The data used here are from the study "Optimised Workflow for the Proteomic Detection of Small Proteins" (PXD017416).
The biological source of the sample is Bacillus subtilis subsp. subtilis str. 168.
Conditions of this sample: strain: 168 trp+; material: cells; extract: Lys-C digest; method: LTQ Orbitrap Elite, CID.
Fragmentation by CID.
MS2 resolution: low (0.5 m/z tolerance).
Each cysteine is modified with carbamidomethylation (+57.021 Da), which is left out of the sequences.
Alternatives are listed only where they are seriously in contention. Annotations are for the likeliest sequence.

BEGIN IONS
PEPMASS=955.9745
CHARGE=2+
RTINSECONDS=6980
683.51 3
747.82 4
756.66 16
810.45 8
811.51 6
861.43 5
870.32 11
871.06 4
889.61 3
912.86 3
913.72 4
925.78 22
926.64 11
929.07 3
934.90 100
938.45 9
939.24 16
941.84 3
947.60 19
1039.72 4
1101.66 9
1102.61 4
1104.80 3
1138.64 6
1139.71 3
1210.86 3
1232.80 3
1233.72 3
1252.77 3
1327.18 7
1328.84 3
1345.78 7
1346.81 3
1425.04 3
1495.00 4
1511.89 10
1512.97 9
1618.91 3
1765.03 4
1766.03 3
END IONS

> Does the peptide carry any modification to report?
Yes, this peptide has carbamylation on the N-terminus.

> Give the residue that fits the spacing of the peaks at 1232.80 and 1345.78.
Measured gap 112.98 versus residue mass 113.08: a match to leucine or isoleucine (L/I).

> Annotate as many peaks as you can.
810.45: y7, 1138.64: y10 +GRD, 1511.89: y13 +PYL, 756.66: y13++, 870.32: y15++ +NL, 1101.66: b9, 1232.80: b10 +M, 1345.78: b11 +I, 1765.03: b15, 1233.72: y11-H2O, 1495.00: y13-NH3, 1328.84: b11-NH3, 811.51: y7 13C, 1102.61: b9 13C, 1139.71: y10 13C, 1346.81: b11 13C, 1512.97: y13 13C, 1766.03: b15 13C

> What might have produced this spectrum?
{"(carb)-ENLPYLGRDMINGTFK": "85%"}